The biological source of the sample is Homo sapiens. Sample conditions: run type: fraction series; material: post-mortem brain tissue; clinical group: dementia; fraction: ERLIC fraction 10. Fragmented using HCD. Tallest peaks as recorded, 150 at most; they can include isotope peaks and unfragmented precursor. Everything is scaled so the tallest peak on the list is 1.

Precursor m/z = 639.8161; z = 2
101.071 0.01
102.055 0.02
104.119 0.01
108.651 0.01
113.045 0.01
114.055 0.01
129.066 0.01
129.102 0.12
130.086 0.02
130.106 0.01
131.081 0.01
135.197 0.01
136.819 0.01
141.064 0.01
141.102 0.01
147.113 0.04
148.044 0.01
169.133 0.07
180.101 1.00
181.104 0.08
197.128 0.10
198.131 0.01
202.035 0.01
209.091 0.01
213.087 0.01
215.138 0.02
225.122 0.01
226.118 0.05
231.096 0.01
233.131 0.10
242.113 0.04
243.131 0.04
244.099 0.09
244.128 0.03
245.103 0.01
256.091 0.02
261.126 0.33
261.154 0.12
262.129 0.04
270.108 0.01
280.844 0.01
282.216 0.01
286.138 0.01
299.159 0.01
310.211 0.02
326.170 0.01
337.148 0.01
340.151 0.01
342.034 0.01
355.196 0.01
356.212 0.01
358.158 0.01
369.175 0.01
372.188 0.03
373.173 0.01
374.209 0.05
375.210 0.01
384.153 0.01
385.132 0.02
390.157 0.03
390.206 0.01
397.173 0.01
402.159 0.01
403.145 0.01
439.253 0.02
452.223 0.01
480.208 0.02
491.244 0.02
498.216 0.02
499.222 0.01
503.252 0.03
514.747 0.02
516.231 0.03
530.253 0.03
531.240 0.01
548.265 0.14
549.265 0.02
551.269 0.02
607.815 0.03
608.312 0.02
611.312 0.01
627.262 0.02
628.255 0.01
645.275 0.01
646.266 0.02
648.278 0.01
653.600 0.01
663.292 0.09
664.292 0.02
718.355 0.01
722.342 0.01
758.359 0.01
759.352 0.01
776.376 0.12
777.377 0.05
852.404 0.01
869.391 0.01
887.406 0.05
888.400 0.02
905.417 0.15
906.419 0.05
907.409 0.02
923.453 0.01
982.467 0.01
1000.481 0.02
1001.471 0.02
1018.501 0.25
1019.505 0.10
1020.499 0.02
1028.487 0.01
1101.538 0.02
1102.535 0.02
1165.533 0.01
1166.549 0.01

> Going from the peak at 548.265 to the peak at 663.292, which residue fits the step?
A gap of 115.027 fits aspartate (D), residue mass 115.027.

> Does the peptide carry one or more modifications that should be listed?
Yes, list oxidation on M2.

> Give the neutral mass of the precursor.
1277.618 Da, i.e. (m/z − 1.00728) × 2.

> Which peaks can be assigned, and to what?
y1 147.113, y2 261.154, y4 491.244, y5 548.265, y6 663.292, y7 776.376, y8 905.417, y9 1018.501, y10 1165.533, b2 261.126, b3 374.209, b4 503.252, y1-H2O 129.102, y1-NH3 130.086, y2-NH3 244.128, y3-H2O 372.188, y3-NH3 373.173, y5-H2O 530.253, y5-NH3 531.240, y6-H2O 645.275, y6-NH3 646.266, y7-H2O 758.359, y7-NH3 759.352, y8-H2O 887.406, y9-NH3 1001.471, y10-CH4SO 1101.538, b2-CH4SO 197.128, b3-CH4SO 310.211, b4-CH4SO 439.253, a2 233.131, precursor-CH4SO^2 607.815, int(TE-H2O) 213.087, int(LE-CO) 215.138, int(LE-H2O) 225.122, int(TE) 231.096, int(LE) 243.131, int(LDG) 286.138, int(ELD-H2O) 340.151, int(ELD) 358.158, int(GTEN) 402.159, int(DGTE) 403.145, imm(E) 102.055, y1-H2O iso1 130.106, b2-CH4SO iso1 198.131, b2 iso1 262.129, b3 iso1 375.210, y5 iso1 549.265, precursor-CH4SO^2 iso1 608.312, y6 iso1 664.292, y7 iso1 777.377, y8 iso1 906.419, y9 iso1 1019.505, y9 iso2 1020.499, y10-CH4SO iso1 1102.535

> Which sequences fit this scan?
- LM[+15.9949]LELDGTENK, 0.99

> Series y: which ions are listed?
y1, y2, y4, y5, y6, y7, y8, y9 and y10.